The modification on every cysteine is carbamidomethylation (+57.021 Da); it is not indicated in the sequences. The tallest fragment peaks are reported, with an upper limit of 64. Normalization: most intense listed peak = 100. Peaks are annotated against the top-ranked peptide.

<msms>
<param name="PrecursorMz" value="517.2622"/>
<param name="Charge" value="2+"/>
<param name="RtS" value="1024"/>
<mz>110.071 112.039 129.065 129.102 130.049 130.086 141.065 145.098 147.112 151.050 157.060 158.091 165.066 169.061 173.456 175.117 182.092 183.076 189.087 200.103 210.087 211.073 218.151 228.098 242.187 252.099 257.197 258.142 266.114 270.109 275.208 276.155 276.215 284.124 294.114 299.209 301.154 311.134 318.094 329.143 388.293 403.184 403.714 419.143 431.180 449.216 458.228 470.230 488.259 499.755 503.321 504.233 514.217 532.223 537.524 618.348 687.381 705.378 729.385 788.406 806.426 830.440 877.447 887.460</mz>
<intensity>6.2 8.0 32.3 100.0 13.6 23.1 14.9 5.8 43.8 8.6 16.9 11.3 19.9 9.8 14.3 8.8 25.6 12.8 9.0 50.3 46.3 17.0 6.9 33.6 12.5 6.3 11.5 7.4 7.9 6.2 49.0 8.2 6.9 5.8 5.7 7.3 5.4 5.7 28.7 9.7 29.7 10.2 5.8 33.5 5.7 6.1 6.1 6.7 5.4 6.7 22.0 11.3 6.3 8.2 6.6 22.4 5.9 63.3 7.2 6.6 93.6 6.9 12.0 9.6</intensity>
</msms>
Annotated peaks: 147.112 (y1 +K), 275.208 (y2 +K), 388.293 (y3 +I), 503.321 (y4 +D), 618.348 (y5 +D), 705.378 (y6 +S), 806.426 (y7 +T), 403.714 (y7^2), 877.447 (y8 +A), 157.060 (b1 +[Acetyl]-N), 228.098 (b2 +A), 329.143 (b3 +T), 129.102 (y1-H2O), 130.086 (y1-NH3), 257.197 (y2-H2O), 687.381 (y6-H2O), 788.406 (y7-H2O), 210.087 (b2-H2O), 211.073 (b2-NH3), 311.134 (b3-H2O), 129.065 (a1), 200.103 (a2), 301.154 (a3), 189.087 (internal TS), 242.187 (internal IK), 318.094 (internal SDD), 419.143 (internal TSDD), 431.180 (internal SDDI)
Candidate: [Acetyl]-NATSDDIKK
Match probability: 0.90
Other contenders: none
Elemental formula: C42H72N12O18; Calculated monoisotopic mass: 1032.5088 Da; Share of listed intensity explained: 71%; Bond coverage: 8 of 8; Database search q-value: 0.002; Protein: DnaJ homolog subfamily C member 5 (Dnajc5, P60904); Residues: 25-33; Observed mass: 1032.510 Da

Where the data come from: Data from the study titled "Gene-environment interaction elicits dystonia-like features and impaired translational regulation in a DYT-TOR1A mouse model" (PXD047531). Derived from Mus musculus. Conditions of this sample: material: cerebral cortex; treatment: naive (no nerve injury); fraction: 5. The digesting enzyme was trypsin. Spectra from Orbitrap Fusion, fragmentation method HCD.